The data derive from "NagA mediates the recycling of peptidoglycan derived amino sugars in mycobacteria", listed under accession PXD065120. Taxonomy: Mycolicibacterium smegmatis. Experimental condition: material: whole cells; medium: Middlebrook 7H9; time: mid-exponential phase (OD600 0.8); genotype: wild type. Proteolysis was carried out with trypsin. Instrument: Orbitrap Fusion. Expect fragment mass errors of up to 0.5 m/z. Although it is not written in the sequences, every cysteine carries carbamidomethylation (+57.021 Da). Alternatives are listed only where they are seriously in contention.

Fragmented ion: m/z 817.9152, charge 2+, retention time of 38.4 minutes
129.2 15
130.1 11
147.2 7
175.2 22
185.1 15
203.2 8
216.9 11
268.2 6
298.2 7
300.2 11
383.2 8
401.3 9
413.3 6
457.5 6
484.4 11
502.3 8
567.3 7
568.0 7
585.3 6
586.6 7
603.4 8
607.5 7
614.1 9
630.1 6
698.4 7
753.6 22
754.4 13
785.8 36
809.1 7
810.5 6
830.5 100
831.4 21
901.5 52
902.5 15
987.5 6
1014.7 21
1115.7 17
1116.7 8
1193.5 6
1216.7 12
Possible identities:
* TDTTTTLAPGATVTER (almost certain, 99%)
Mods: none
Molecular formula: C67H115N19O28
Calculated mass: 1633.8159 Da
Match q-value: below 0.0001
Protein: Histidinol dehydrogenase (hisD, A0QX81)
Residues: 111-126
Precursor neutral mass: 1633.816 Da
Order not fixed by the main ion series: T1-T4, P9-E15
Ions assigned: 175.2: y(1) +R | 830.5: y(8) | 901.5: y(9) +A | 1014.7: y(10) +L | 1115.7: y(11) +T | 1216.7: y(12) +T | 300.2: b(3)-18 | 401.3: b(4)-18 | 502.3: b(5)-18 | 603.4: b(6)-18 | 809.1: precursor-18^2 | 831.4: y(8) iso1 | 1116.7: y(11) iso1